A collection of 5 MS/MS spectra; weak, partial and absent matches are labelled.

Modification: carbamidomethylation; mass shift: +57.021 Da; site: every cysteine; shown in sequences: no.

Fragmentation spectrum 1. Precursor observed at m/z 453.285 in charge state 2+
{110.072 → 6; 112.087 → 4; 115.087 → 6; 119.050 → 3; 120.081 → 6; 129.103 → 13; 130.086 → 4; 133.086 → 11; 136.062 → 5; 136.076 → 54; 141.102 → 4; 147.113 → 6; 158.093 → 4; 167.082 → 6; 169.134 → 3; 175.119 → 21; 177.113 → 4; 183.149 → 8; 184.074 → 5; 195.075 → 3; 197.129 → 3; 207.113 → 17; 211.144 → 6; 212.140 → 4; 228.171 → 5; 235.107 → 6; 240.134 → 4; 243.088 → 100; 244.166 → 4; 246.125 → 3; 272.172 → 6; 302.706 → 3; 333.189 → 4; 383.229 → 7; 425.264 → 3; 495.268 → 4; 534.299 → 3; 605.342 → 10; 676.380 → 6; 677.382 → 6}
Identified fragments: none made
Peptide call: no peptide assigned

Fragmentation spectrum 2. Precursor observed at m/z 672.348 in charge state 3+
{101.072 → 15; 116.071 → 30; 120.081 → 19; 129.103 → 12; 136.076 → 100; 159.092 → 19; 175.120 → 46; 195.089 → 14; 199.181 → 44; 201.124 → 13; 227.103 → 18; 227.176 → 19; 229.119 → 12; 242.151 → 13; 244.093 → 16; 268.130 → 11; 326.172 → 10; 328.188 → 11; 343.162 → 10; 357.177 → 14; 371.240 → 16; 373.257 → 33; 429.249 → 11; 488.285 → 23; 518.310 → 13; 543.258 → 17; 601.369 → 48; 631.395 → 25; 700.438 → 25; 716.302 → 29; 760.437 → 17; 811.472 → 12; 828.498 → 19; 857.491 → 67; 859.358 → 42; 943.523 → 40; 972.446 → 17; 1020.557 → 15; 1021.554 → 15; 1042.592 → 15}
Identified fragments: none made
Peptide call: unknown

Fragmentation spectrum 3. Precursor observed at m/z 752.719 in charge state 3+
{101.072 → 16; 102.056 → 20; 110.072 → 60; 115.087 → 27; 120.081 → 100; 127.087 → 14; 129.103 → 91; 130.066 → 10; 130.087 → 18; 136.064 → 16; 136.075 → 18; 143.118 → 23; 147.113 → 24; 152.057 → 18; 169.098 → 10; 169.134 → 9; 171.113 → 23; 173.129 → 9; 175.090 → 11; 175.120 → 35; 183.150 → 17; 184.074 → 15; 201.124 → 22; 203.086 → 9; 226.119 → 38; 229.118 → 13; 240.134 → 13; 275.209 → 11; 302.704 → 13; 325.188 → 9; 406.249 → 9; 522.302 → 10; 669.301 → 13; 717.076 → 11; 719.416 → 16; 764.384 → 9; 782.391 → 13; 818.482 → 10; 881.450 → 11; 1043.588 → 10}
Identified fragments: none made
Peptide call: no confident match

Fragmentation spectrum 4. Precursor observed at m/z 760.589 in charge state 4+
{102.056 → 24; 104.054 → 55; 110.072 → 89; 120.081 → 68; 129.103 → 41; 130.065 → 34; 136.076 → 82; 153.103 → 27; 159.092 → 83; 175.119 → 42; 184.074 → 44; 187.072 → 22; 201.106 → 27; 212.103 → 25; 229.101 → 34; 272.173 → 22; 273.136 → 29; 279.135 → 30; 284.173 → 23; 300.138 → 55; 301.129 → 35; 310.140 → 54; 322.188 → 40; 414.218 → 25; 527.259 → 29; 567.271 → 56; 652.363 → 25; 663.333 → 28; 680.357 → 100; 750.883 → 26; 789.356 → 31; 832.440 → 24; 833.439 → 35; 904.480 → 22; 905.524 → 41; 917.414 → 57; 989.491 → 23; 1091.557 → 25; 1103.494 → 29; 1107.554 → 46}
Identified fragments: none made
Peptide call: no confident match

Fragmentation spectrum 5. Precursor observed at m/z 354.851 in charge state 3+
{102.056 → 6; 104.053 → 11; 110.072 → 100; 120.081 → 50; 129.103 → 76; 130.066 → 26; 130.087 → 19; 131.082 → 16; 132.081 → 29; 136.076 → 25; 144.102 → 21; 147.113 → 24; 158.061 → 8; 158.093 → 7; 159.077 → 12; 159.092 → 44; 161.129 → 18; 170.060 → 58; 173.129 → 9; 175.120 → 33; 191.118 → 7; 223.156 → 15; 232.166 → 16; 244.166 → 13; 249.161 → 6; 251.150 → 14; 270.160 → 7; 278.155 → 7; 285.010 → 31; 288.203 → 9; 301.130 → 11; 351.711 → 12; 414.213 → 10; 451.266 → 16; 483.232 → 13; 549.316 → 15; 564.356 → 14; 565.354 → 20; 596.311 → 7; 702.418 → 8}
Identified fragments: none made
Peptide call: none found

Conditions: Derived from Neurospora crassa. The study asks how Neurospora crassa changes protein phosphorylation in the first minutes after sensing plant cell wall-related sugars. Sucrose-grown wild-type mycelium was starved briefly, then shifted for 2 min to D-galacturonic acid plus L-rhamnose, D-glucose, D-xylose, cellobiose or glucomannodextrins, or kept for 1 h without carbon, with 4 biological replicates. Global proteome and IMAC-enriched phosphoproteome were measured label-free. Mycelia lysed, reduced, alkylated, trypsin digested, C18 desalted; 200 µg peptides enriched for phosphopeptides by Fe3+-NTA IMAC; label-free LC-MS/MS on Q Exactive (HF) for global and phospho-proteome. Proteolytic enzyme: trypsin.